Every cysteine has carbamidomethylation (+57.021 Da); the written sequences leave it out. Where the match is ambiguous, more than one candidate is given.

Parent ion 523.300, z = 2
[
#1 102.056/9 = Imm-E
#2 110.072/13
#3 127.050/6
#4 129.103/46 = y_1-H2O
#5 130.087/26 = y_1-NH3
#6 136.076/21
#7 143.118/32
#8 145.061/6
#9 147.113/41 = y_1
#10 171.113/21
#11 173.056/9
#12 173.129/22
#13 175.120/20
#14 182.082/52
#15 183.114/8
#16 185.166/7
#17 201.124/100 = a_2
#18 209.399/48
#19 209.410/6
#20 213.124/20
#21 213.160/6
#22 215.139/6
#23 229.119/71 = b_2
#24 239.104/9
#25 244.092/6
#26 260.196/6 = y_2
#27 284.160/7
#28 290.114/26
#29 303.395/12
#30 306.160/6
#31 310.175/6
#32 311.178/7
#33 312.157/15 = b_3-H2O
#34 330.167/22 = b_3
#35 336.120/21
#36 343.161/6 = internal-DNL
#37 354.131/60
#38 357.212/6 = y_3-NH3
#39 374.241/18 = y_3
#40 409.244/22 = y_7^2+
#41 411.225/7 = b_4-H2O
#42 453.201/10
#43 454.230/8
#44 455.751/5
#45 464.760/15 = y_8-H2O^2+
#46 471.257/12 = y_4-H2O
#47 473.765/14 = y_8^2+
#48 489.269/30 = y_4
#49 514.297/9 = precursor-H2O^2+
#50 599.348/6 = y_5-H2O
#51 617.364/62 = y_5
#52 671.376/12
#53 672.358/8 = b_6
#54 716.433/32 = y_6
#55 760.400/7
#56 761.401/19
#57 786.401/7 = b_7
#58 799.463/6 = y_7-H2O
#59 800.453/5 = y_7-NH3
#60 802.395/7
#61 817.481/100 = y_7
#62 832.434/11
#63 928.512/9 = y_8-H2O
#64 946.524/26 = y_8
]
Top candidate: VETVKDNLK [0.99]
Mods: none | Chemical formula: C45H80N12O16 | Theoretical neutral mass: 1044.5815 Da | Backbone bonds with an ion: 8 of 8 | From protein: Heat shock protein 60A (Hsp60A, O02649) | Species: Drosophila melanogaster | Precursor neutral mass: 1044.585 Da | Stretches of unproven order: none

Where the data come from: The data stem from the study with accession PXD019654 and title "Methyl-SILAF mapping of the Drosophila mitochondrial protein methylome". Biological source: Drosophila melanogaster. Proteins were cut into peptides with trypsin. Peptide fragmentation: HCD.